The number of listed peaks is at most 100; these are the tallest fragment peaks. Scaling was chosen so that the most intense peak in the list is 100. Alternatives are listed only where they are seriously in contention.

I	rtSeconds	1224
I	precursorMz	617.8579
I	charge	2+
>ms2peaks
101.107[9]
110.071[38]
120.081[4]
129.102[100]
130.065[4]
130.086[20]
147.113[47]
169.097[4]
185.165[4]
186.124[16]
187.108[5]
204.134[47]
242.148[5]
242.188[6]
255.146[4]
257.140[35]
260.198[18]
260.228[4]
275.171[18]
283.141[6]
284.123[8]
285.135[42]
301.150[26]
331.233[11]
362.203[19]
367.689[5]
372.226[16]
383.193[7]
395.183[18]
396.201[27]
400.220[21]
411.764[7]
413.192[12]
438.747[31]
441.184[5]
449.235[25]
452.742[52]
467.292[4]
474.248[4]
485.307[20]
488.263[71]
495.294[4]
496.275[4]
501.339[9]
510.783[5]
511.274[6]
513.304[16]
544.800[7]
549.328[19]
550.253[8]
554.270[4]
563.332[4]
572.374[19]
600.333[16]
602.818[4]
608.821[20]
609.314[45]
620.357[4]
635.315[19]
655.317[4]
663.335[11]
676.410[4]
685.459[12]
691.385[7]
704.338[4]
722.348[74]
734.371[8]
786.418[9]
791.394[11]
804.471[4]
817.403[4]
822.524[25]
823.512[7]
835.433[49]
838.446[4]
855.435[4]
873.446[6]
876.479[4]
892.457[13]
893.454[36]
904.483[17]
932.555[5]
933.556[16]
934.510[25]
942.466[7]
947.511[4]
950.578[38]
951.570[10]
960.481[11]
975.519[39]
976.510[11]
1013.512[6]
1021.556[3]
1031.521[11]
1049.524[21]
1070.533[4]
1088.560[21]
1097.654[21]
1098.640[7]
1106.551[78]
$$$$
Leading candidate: HFQHLAGLAIK (very strong)
Modified residues: none
Elemental formula: C58H91N17O13
Explained intensity: 47%
Backbone bonds with an ion: 10 of 10
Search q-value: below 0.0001
Protein: OmpA/MotB domain protein (Celly_1243, F0RGP2)
Species: Cellulophaga lytica
Stretches of unproven order: none
Matched peaks:
mz,ion
101.107,immonium K
110.071,immonium H
120.081,immonium F
129.102,y1-H2O
130.086,y1-NH3
147.113,y1
242.148,internal LAG
242.188,y2-H2O
257.140,a2
260.198,y2
285.135,b2
331.233,y3
367.689,b6 2+
395.183,b3-H2O
396.201,b7 2+
411.764,y8 2+
413.192,b3
452.742,b8 2+
488.263,b9 2+
501.339,y5
544.800,b10 2+
549.328,y10 2+
550.253,b4
572.374,y6
663.335,b5
685.459,y7
734.371,b6
791.394,b7
822.524,y8
876.479,a8
904.483,b8
933.556,y9-NH3
950.578,y9
975.519,b9
1097.654,y10

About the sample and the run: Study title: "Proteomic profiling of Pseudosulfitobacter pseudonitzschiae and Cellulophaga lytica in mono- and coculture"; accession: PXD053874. Species in the dataset: Cellulophaga lytica and Pseudosulfitobacter pseudonitzschiae. Sample details: material: cells from agar colonies; medium: RMAR agar (1.2% agar). Proteins were proteolysed with trypsin. Fragmentation by HCD; spectra measured on Orbitrap Exploris 480.